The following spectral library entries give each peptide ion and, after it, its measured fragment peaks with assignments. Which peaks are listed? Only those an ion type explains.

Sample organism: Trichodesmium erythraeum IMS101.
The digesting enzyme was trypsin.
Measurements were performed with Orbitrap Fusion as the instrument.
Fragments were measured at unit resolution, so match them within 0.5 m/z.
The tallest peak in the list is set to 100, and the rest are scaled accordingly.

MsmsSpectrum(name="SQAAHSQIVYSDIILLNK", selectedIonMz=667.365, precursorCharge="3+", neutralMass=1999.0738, MZ=np.array([136.13, 216.15, 261.19, 374.23, 467.24, 487.32, 495.20, 564.31, 582.30, 600.40, 601.40, 692.29, 710.32, 711.31, 713.49, 795.39, 823.37, 824.39, 828.46, 915.50, 916.50, 922.45, 923.43, 1078.54, 1079.53]), abundance=np.array([43, 15, 29, 24, 11, 37, 22, 13, 14, 40, 11, 30, 86, 24, 16, 16, 100, 35, 18, 34, 15, 44, 28, 37, 22]), label=["immonium Y", "b2", "y2", "y3", "a5", "y4", "b5", "b6-18", "b6", "y5", "y5 isotope", "b7-18 or b13-18^2+", "b7", "b7 isotope", "y6", "a8", "b8", "b8 isotope", "y7", "y8", "y8 isotope", "b9", "b9 isotope", "y9", "y9 isotope"])
ID confidence: 0.99

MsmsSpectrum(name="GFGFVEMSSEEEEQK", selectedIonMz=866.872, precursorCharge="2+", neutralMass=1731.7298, MZ=np.array([177.15, 205.17, 257.23, 262.15, 275.19, 381.19, 386.25, 404.23, 409.18, 480.32, 515.24, 533.26, 662.29, 791.39, 878.37, 965.38, 966.41, 1096.44, 1097.40, 1225.47, 1226.42, 1324.50, 1325.50]), abundance=np.array([81, 79, 16, 98, 28, 66, 34, 22, 25, 24, 22, 43, 33, 27, 46, 87, 31, 88, 37, 100, 49, 45, 28]), label=["a2", "b2", "y2-18", "b3", "y2", "a4", "y3-18", "y3", "b4", "a5", "y4-18", "y4", "y5", "y6", "y7", "y8", "y8 isotope", "y9", "y9 isotope", "y10", "y10 isotope", "y11", "y11 isotope"])
ID confidence: 0.99

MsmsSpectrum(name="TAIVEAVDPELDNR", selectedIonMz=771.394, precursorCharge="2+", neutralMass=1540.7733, MZ=np.array([145.12, 173.14, 175.10, 286.16, 289.20, 357.18, 385.23, 486.29, 517.30, 567.29, 585.24, 684.27, 726.39, 743.36, 744.33, 858.35, 859.42, 957.45, 958.43, 1028.48, 1029.52, 1157.52, 1158.52, 1256.56, 1257.52]), abundance=np.array([4, 12, 3, 16, 15, 3, 5, 3, 5, 3, 5, 5, 5, 100, 25, 14, 5, 10, 4, 15, 8, 19, 9, 11, 6]), label=["a2", "b2", "y1", "b3", "y2", "a4", "b4", "a5", "y4", "b6-18", "b6", "b7", "y6-17", "y6", "y6 isotope", "y7", "y7 isotope", "y8", "y8 isotope", "y9", "y9 isotope", "y10", "y10 isotope", "y11", "y11 isotope"])
ID confidence: 0.99

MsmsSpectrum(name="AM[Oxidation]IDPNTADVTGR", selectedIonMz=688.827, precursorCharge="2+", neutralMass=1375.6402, MZ=np.array([202.09, 219.07, 432.28, 526.24, 547.29, 618.39, 630.27, 719.38, 833.46, 913.54, 927.51, 930.47, 931.48, 1045.55, 1046.57, 1158.58, 1159.61]), abundance=np.array([18, 28, 14, 6, 7, 10, 7, 9, 9, 10, 7, 100, 34, 18, 12, 15, 8]), label=["b2-17", "b2", "y4", "b5-18", "y5", "y6", "a6", "y7", "y8", "y9-17", "b9-18", "y9", "y9 isotope", "y10", "y10 isotope", "y11", "y11 isotope"])
ID confidence: 0.99